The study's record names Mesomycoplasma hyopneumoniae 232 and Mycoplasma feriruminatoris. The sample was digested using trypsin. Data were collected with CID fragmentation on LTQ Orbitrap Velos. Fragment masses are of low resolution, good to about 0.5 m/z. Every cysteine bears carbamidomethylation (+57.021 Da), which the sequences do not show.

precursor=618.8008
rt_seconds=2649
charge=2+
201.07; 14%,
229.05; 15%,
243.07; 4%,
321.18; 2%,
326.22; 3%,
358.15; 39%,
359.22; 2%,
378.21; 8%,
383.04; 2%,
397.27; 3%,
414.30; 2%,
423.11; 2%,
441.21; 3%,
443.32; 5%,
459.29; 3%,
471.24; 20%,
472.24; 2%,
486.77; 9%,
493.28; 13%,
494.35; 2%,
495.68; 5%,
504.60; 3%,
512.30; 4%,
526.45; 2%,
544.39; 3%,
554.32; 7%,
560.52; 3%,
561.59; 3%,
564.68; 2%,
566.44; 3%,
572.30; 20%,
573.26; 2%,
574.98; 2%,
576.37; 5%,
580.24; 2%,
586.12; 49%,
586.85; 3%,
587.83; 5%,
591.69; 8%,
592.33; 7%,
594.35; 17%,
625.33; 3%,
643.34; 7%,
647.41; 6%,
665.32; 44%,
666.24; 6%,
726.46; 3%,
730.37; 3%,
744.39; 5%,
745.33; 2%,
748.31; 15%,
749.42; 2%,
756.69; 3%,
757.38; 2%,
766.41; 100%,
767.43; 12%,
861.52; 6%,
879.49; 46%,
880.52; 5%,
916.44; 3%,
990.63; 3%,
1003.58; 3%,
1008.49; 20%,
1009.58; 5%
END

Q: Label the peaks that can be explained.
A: y(8) at 766.41, y(9) at 879.49, y(7) at 665.32, b(3) at 358.15, y(10) at 1008.49, b(4) at 471.24, b(5) at 572.30, y(6) at 594.35, b(2) at 229.05, y(8)-H2O at 748.31, a(2) at 201.07, y(5) at 493.28, y(8) isotope at 767.43, y(4) at 378.21, b(6) at 643.34, b(5)-H2O at 554.32, y(9)-H2O at 861.52, y(7) isotope at 666.24, b(7) at 744.39, a(4) at 443.32, y(10) isotope at 1009.58, y(6)-H2O at 576.37, y(9) isotope at 880.52, b(7)-H2O at 726.46, b(9) at 916.44, a(5) at 544.39, b(6)-H2O at 625.33, b(10) at 1003.58, b(4) isotope at 472.24, y(5) isotope at 494.35, b(5) isotope at 573.26, b(7) isotope at 745.33, b(3) isotope at 359.22, y(3) at 321.18

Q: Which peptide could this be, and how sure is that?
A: DLEITATDGSSK
Est. probability: 99%
Alternatives: none